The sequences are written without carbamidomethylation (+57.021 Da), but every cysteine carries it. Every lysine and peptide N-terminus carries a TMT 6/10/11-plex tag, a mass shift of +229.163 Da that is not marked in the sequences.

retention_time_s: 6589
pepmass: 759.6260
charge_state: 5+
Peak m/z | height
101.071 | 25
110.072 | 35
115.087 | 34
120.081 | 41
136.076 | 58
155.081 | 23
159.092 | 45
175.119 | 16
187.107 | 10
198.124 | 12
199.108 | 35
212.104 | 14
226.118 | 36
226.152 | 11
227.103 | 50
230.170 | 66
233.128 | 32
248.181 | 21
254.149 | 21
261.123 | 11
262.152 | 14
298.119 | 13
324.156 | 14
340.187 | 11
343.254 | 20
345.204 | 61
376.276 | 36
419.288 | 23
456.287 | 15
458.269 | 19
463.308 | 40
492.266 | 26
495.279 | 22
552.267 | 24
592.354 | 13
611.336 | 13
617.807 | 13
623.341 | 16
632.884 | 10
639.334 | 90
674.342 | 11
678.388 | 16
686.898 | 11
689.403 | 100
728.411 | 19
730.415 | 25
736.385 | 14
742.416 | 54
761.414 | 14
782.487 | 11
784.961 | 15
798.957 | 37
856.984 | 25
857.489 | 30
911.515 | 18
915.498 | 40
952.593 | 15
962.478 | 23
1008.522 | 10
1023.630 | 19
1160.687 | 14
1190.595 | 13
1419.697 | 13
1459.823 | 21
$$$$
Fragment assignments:
- imm(Q), 101.071
- imm(H), 110.072
- imm(F), 120.081
- imm(Y), 136.076
- y1, 175.119
- whole tag, 230.170
- PGV internal, 254.149
- b1, 343.254
- b3++, 419.288
- b8+++, 495.279
- b7++, 678.388
- y14++, 730.415
- b8++, 742.416
- y7, 782.487
- b9++, 798.957
- y17++, 856.984
- y17++ M+1, 857.489
- b11++, 911.515
- y9, 952.593
- y10, 1023.630
- y11, 1160.687
- y14, 1459.823
Match: IHKPNFCQLPQPYPGVPMAHAAVNVLPLAR
Confidence in the match: probable
PTMs: only the fixed ones
Calculated mass: 3793.0842 Da
Mass error: +2.5 ppm
Intensity explained: 37%
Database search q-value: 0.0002
Measured neutral mass: 3793.094 Da
Order not fixed by the main ion series: H2-K3, P4-C7, P10-Q11, P12-Y13, P14-V16, P17-A19, A22-V23, N24-A29

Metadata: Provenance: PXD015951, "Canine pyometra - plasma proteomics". The origin of the sample is Canis lupus familiaris. Lithium-heparin plasma; BCA, reduction (DTT), alkylation (IAA), acetone precipitation, trypsin digestion; TMT sixplex labelling with pooled internal standard at 126; nanoLC C18 50 cm, 120 min gradient; Q Exactive Plus DDA Top8 positive mode, HCD. Proteolysis was carried out with trypsin. MS used: Q Exactive Plus.